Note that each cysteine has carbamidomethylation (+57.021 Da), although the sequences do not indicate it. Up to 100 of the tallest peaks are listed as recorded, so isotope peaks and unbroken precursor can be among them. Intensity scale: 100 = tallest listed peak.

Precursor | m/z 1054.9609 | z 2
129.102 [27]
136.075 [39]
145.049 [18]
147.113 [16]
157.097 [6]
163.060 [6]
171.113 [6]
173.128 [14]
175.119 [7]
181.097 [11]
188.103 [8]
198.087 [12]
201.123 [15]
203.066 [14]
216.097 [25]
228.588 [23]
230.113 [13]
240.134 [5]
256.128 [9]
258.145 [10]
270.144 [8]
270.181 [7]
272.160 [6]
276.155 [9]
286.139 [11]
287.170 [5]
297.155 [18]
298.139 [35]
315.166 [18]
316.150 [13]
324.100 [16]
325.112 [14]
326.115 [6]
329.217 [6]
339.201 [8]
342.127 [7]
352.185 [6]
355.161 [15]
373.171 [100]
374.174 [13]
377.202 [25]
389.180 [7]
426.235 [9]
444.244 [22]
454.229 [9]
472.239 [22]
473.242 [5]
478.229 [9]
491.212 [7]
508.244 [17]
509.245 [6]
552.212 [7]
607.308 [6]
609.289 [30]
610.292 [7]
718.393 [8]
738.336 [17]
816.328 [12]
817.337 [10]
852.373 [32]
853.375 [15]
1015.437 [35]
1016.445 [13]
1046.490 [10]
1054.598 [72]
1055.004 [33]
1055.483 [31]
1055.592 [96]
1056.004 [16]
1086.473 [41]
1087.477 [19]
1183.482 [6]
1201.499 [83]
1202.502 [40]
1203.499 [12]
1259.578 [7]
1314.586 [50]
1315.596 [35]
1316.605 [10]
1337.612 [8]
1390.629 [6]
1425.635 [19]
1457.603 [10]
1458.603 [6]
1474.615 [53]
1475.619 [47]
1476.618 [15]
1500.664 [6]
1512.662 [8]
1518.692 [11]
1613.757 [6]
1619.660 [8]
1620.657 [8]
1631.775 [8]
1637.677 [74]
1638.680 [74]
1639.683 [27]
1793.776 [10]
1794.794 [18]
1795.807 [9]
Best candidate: DSLGVYCIDAYNETMTEK, confident
PTMs: only the fixed ones | Monoisotopic mass: 2107.9078 Da | Matched intensity: 66% | Bond coverage: 16 of 17 | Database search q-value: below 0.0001 | Protein's organism: Homo sapiens
Annotation: 147.11 (y1+), 276.16 (y2+), 377.20 (y3+), 508.24 (y4+), 609.29 (y5+), 738.34 (y6+), 852.37 (y7+), 1015.44 (y8+), 1086.47 (y9+), 1201.50 (y10+), 1314.59 (y11+), 1474.62 (y12+), 1637.68 (y13+), 1793.78 (y15+), 203.07 (b2+), 316.15 (b3+), 373.17 (b4+), 472.24 (b5+), 129.10 (y1-H2O+), 258.15 (y2-H2O+), 491.21 (y4-NH3+), 1183.48 (y10-H2O+), 1619.66 (y13-H2O+), 298.14 (b3-H2O+), 355.16 (b4-H2O+), 454.23 (b5-H2O+), 444.24 (a5+), 157.10 (int GV), 171.11 (int LG), 173.13 (int SL-CO), 201.12 (int SL), 270.18 (int LGV), 324.10 (int YC), 552.21 (int YCID), 136.08 (immonium Y), 374.17 (b4+ M+1), 473.24 (b5+ M+1), 509.25 (y4+ M+1), 610.29 (y5+ M+1), 853.38 (y7+ M+1), 1016.45 (y8+ M+1), 1087.48 (y9+ M+1), 1202.50 (y10+ M+1), 1203.50 (y10+ M+2), 1315.60 (y11+ M+1), 1316.61 (y11+ M+2), 1475.62 (y12+ M+1), 1476.62 (y12+ M+2), 1620.66 (y13-H2O+ M+1), 1638.68 (y13+ M+1), 1639.68 (y13+ M+2), 1794.79 (y15+ M+1), 1795.81 (y15+ M+2)

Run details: The origin of the sample is Homo sapiens. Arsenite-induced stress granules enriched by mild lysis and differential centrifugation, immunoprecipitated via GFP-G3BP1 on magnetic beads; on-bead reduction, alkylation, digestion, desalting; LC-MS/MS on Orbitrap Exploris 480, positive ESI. Sample details: material: stress granule immunoprecipitate; genotype: FUS P525L; treatment: anti-GFP pull-down (GFP-G3BP1); stress: sodium arsenite 0.5 mM. The enzyme used for digestion was trypsin. Acquisition: HCD on Orbitrap Exploris 480.